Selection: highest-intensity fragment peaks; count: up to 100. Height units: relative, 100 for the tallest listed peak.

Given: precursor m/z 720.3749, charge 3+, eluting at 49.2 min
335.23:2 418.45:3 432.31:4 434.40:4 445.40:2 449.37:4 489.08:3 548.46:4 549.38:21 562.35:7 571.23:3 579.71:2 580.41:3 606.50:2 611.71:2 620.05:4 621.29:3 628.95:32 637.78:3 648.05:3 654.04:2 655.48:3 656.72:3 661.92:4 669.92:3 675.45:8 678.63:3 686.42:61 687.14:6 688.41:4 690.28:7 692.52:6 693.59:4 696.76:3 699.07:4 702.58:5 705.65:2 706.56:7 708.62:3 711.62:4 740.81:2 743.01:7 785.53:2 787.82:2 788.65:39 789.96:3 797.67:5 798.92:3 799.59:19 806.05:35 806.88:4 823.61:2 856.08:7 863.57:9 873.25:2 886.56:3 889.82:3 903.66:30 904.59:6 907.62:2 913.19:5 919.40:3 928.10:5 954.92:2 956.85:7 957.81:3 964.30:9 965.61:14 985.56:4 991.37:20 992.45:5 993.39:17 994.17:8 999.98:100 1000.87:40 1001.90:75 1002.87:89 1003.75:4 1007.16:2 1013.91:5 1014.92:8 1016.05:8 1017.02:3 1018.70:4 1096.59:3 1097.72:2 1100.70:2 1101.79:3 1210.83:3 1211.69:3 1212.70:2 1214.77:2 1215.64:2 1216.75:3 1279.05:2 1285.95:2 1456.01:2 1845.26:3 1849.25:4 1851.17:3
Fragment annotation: 335.23 [y2], 434.40 [b1], 449.37 [y3], 549.38 [b2], 562.35 [y4], 628.95 [b5(2+)], 675.45 [y5], 686.42 [b6(2+)], 743.01 [b7(2+)], 788.65 [y6], 799.59 [b8(2+)], 806.05 [y10(2+)], 856.08 [b9(2+)], 863.57 [y11(2+)], 886.56 [y7-NH3], 903.66 [y7], 904.59 [y7 13C], 913.19 [b10(2+)], 993.39 [b11(2+)], 1018.70 [y8]
Putative peptide: (+304.21)-EDC(+57.02)K(+304.21)DDILINC(+57.02)R
Confidence in the match: secure
Mods: a TMTpro tag on the N-terminus, carbamidomethylation on C3, a TMTpro tag on K4 and carbamidomethylation on C11 | Theoretical neutral mass: 2158.1008 Da | Precursor error: +1.0 ppm | Matched intensity: 35% | Bond coverage: 10 of 11 | From protein: DDB1- and CUL4-associated factor 6 (DCAF6, Q58WW2)

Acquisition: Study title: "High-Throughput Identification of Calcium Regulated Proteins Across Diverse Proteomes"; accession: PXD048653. Species: Homo sapiens. Conditions of this sample: strain: HEK293T; material: cell lysate, soluble fraction after heating; treatment: thermal gradient 42-62 °C (PISA). Digested with trypsin. Fragment spectra were generated by CID and measured on Orbitrap Eclipse. The fragment scans are low resolution (about ±0.5 m/z).